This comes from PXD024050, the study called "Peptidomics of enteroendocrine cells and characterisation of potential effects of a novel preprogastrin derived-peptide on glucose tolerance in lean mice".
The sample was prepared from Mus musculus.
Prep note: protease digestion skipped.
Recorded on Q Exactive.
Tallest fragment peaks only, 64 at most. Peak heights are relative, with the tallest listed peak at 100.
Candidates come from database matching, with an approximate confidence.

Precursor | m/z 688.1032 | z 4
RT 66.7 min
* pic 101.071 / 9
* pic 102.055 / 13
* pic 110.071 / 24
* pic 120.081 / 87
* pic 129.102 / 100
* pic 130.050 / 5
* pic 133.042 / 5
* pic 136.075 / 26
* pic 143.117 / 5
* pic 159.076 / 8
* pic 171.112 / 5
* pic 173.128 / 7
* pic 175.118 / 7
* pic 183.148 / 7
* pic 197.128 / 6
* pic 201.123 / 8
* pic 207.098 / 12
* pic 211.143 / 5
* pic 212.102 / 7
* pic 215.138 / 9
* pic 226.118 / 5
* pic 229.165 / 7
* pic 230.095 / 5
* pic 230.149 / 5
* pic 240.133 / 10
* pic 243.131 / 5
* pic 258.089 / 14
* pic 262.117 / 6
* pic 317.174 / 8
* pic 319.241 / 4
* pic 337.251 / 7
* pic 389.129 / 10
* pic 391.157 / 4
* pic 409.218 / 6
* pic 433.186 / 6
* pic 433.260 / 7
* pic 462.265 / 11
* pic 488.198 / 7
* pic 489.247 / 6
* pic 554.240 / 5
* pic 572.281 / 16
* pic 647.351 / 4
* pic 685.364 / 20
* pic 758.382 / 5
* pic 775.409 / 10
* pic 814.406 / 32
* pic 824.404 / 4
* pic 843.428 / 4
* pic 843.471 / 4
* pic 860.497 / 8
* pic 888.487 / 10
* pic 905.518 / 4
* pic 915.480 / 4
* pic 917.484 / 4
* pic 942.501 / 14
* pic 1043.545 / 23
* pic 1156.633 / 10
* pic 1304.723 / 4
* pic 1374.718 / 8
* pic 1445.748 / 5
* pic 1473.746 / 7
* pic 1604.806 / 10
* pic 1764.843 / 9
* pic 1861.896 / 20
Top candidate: FNEKKQIPC[+57.0215]MVSMLTKELYFSR (0.99)
Formula: C123H197N31O34S3; Precursor error: +1.3 ppm; Protein match: Caspase-7 (Casp7, P97864); Position in protein: 282-303; Observed mass: 2748.384 Da; Order taken from the database: F1-N2, M10-M13, F20-S21
Ion assignments: imm F (120.08), y6 (814.41), imm Y (136.08), y8 (1043.55), y5 (685.36), y15 (1861.90), y4 (572.28), y7 (942.50), internal PC[+57.0215] (258.09), imm E (102.06), b7 (888.49), internal PC[+57.0215]M (389.13), b6 (775.41), y9 (1156.63), y13 (1604.81), y14 (1764.84), imm Q (101.07), internal LT (215.14), a7 (860.50), internal IP-CO (183.15), y1 (175.12), internal PC[+57.0215]MV (488.20), y3 (409.22), internal LT-H2O (197.13), b2 (262.12), internal TK (230.15), b6-NH3 (758.38), internal IP (211.14), internal PC[+57.0215]-CO (230.10), imm C(cam) (133.04), internal EL (243.13), b5 (647.35), b3 (391.16)